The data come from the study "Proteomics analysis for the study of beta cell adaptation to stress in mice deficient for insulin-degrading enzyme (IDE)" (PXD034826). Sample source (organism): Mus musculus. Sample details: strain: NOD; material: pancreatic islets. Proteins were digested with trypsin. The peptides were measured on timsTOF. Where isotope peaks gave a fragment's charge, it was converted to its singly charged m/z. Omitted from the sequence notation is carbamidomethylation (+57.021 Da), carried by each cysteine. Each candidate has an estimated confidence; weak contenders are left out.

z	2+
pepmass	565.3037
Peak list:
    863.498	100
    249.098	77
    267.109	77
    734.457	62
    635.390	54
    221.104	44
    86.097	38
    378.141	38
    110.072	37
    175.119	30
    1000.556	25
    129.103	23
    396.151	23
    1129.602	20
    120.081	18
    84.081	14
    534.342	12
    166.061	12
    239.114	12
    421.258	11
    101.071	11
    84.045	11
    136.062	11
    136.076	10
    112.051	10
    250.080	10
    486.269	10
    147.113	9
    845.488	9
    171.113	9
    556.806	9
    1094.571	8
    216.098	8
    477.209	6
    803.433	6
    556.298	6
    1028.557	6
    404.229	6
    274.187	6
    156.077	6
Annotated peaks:
175.119: y1 +R
274.187: y2 +V
421.258: y3 +F
534.342: y4 +I
635.390: y5 +T
734.457: y6 +V
863.498: y7 +E
1000.556: y8 +H
267.109: b2 +EH
396.151: b3 +E
404.229: y3-NH3
845.488: y7-H2O
249.098: b2-H2O
378.141: b3-H2O
477.209: b4-H2O
239.114: a2
556.298: prec-H2O^2
1129.602: prec
84.045: imm. E-H2O
86.097: imm. L/I
110.072: imm. H
120.081: imm. F
Candidate: EHEVTIFVR
How sure: almost certain, 99%
Mods: none
Monoisotopic mass: 1128.5928 Da
Bond coverage: 8 of 8
Protein: ATP-citrate synthase (Acly, Q91V92)
Location: 370-378
Organism: Mus musculus
Neutral mass: 1128.593 Da